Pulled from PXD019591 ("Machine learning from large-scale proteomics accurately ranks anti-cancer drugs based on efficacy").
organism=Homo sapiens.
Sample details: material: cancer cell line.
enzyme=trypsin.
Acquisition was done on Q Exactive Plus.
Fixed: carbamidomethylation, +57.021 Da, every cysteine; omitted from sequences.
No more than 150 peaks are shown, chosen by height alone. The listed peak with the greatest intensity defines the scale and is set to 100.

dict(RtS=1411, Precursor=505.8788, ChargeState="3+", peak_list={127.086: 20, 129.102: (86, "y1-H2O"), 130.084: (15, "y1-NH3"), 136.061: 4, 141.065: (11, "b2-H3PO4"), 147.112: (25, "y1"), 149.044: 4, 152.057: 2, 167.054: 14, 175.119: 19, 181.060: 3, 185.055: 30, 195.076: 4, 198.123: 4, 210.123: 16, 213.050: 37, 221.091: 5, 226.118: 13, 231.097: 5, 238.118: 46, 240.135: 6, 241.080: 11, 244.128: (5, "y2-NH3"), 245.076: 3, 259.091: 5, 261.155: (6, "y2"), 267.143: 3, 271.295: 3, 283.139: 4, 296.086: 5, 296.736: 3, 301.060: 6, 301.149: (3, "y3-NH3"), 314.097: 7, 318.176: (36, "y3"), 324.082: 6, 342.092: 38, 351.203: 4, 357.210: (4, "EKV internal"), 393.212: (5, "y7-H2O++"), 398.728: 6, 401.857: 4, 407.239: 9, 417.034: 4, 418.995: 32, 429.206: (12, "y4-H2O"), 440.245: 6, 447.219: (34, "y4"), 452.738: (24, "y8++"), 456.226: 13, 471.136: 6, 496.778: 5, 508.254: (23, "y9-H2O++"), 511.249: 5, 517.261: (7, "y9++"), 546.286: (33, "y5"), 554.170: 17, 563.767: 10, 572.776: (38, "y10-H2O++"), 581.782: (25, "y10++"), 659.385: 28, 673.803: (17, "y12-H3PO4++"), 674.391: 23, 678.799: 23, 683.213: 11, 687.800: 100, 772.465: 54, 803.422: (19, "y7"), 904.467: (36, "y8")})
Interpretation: AS[Phospho]DEETEKVEGNK, confident, 99%
Modified residues: phosphorylation on S2 | Chemical formula: C57H95N16O30P | Error: +0.5 ppm | Matched intensity: 40% | Bonds covered: 9 of 12 | Taxon: Homo sapiens | Precursor neutral mass: 1514.615 Da | Order taken from the database: A1-D3, E7-K8